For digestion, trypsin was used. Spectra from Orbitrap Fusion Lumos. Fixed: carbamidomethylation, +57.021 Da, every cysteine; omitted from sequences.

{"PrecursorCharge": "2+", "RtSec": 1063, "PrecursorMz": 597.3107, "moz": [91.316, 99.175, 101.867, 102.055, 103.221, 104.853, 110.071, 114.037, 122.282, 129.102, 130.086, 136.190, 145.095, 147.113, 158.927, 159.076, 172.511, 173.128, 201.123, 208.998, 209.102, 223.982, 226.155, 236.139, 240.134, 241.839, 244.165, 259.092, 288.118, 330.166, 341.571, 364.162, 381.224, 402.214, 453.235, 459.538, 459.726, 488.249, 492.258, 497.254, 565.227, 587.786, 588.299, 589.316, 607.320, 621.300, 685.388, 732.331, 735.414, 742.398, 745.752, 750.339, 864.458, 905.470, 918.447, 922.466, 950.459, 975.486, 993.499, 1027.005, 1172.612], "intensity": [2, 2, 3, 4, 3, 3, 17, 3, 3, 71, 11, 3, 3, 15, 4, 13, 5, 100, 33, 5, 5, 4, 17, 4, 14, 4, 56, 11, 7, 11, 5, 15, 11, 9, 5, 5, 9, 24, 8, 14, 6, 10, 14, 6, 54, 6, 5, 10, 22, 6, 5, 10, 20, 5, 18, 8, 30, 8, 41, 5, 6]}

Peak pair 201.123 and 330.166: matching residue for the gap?
The observed gap, 129.043, agrees with the residue mass of glutamate (E), 129.043.

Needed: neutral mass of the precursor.
1192.607 Da, from (m/z − 1.00728) × 2.

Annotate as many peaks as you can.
[(147.113, "y1"), (244.165, "y2"), (381.224, "y3"), (607.320, "y5"), (735.414, "y6"), (864.458, "y7"), (993.499, "y8"), (497.254, "y8(2+)"), (201.123, "b2"), (330.166, "b3"), (950.459, "b8"), (129.102, "y1-H2O"), (130.086, "y1-NH3"), (226.155, "y2-H2O"), (492.258, "y4-H2O"), (975.486, "y8-H2O"), (488.249, "y8-H2O(2+)"), (173.128, "a2"), (922.466, "a8"), (259.092, "int. EE"), (364.162, "int. PEH"), (102.055, "immonium E"), (110.071, "immonium H")]

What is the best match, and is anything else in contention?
{"SIEEKPEHPK": "99%"}

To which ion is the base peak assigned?
At m/z 173.128: a2, corresponding to the first 2 residues (SI), charge 1+, minus CO.

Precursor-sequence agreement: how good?
Since the calculated m/z is 597.3117, the error works out to -1.6 ppm.

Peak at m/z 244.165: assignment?
The peak at m/z 244.165 is assigned to y2, which represents the last 2 residues (PK), charge 1+.